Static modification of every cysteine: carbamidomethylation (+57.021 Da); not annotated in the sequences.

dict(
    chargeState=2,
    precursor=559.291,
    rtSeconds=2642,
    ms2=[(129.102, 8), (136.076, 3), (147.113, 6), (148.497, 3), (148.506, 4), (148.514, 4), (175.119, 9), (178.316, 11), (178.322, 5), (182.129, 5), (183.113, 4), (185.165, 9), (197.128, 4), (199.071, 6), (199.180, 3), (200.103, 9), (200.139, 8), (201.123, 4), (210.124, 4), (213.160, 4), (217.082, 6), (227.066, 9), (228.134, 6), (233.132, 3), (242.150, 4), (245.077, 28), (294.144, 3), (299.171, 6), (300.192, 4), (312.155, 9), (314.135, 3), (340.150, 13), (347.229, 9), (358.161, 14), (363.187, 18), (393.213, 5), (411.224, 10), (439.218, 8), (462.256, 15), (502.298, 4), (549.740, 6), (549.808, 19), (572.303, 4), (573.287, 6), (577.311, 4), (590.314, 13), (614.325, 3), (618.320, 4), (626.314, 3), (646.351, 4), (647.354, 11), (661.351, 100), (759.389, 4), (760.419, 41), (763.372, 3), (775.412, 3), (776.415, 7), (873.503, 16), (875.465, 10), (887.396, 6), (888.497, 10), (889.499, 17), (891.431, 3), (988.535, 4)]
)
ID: EDLVAQVSEK
Estimated probability: 99%
Molecular formula: C47H80N12O19
Theoretical neutral mass: 1116.5663 Da
Bonds covered: 8 of 9
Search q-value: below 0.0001
Precursor neutral mass: 1116.567 Da
Residues whose order the peaks leave open: S8-E9
Annotated peaks:
y1-H2O: 129.102
y1: 147.113
internal LV-CO: 185.165
internal AQ: 200.103
internal QV-CO: 200.139
internal LV: 213.160
a2: 217.082
b2-H2O: 227.066
internal QV: 228.134
b2: 245.077
internal VAQ: 299.171
b3-H2O: 340.150
b3: 358.161
y3: 363.187
b4-H2O: 439.218
y4: 462.256
y5-H2O: 572.303
y5-NH3: 573.287
y5: 590.314
y6: 661.351
y7: 760.419
y8: 873.503
y9: 988.535

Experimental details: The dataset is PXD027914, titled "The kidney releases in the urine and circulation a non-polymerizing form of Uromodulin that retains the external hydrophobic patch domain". Conditions of this sample: organism: Homo sapiens; method: Orbitrap Fusion Lumos, trypsin digest, EThcD. The protein sample was treated with trypsin for digestion. Ion dissociation was performed by HCD.